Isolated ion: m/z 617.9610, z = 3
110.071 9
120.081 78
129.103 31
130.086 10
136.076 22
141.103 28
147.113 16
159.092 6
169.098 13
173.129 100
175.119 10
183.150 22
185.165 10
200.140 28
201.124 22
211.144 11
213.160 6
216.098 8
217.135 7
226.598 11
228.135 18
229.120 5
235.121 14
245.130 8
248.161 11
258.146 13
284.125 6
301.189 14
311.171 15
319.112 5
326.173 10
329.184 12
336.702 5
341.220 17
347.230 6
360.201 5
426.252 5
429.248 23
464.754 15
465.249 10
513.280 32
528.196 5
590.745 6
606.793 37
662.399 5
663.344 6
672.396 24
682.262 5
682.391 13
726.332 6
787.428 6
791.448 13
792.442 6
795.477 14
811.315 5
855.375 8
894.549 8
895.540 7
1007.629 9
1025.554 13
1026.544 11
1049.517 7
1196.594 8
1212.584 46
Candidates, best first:
1. PADEDKFDFDPLDVTK (high)
Chemical formula: C83H122N18O30
Calculated monoisotopic mass: 1850.8574 Da
Precursor error: +2.0 ppm
Termini: one end was not made by the enzyme
Matched peaks: imm(F) = 120.08, y1-H2O = 129.10, a2 = 141.10, y6 = 672.40, y1 = 147.11, b2 = 169.10, y2 = 248.16, int(DPL) = 326.17, y1-NH3 = 130.09, y10 = 1196.59, y9 = 1049.52, b10^2 = 590.75, b3 = 284.13, y3 = 347.23, y7 = 787.43, b5 = 528.20, y6^2 = 336.70

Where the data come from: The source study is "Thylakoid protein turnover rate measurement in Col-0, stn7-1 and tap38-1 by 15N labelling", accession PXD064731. The sample derives from Arabidopsis thaliana. The digest was prepared with trypsin. Mass spectrometer: Orbitrap Exploris 240. Fragmentation method: HCD.